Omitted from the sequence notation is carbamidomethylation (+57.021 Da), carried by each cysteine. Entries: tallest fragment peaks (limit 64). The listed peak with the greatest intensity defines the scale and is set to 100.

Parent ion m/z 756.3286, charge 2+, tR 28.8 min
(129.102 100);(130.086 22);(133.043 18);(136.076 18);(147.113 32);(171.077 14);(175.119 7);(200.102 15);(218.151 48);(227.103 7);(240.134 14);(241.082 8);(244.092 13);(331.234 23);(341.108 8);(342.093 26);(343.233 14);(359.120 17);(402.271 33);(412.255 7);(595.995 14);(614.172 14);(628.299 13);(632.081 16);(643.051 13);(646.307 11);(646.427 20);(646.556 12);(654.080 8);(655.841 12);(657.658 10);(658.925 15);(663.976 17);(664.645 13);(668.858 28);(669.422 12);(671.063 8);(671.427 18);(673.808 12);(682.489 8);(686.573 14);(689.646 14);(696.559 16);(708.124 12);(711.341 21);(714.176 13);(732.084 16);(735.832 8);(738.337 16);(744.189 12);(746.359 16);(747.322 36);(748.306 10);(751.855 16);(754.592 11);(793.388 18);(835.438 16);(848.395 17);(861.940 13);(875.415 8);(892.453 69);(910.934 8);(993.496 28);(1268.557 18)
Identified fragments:
* 147.113 = y1 +K
* 218.151 = y2 +A
* 331.234 = y3 +L
* 402.271 = y4 +A
* 835.438 = y8
* 892.453 = y9 +G
* 993.496 = y10 +T
* 1268.557 = y12 +DC
* 244.092 = b2 +QD
* 359.120 = b3 +D
* 129.102 = y1-H2O
* 130.086 = y1-NH3
* 341.108 = b3-H2O
* 342.093 = b3-NH3
* 747.322 = precursor-H2O(2+)
* 133.043 = imm C(cam)
Top hit: QDDCTGSCSVALAK
Assignment confidence: very strong, 99%
Calculated monoisotopic mass: 1510.6392 Da
Mass error: +2.3 ppm
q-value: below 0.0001
Protein match: Ankyrin-2 (ANK2, Q01484)
Protein positions: 2324-2337
Precursor neutral mass: 1510.643 Da

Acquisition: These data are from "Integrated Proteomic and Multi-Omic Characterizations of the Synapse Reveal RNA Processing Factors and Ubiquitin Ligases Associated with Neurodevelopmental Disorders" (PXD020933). Species listed for the study: Homo sapiens and Mus musculus. Recorded for this sample: strain: hiPSC-derived induced neurons; material: induced neurons; time: 3 weeks; extract: postsynaptic density fraction. The peptides result from digestion with trypsin. Peptides were fragmented with HCD and the spectra were recorded on Q Exactive.